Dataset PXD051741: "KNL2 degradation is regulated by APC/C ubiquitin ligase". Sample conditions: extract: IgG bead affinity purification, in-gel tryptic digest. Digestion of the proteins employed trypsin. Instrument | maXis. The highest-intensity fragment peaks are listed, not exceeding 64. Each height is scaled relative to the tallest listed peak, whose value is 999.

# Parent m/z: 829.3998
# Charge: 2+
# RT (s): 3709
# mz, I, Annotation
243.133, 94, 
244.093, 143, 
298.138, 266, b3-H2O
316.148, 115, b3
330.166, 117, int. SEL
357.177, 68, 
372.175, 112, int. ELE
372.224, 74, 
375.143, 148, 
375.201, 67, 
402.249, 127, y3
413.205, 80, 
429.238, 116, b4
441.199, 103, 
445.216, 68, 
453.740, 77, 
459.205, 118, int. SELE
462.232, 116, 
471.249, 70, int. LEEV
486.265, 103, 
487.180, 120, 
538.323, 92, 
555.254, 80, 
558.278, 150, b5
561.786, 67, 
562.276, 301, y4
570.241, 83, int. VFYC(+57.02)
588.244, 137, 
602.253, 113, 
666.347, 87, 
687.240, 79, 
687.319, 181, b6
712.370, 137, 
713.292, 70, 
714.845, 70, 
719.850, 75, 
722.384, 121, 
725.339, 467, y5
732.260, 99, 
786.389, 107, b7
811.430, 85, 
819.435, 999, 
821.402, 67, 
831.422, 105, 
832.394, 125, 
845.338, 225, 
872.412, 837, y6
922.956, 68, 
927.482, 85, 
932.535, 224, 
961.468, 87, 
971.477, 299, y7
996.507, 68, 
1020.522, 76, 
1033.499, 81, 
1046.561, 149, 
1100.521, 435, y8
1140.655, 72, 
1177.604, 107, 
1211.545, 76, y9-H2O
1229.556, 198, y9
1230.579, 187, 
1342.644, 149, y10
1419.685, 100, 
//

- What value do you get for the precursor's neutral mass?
  Taking the proton mass 1.00728 off the m/z and then multiplying by 2 gives 1656.785 Da.

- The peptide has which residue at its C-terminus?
  Arginine, i.e. R.

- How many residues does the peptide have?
  Peptide length = 13 residues.

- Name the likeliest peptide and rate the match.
  VSELEEVFYC(+57.02)LNR
How sure: confident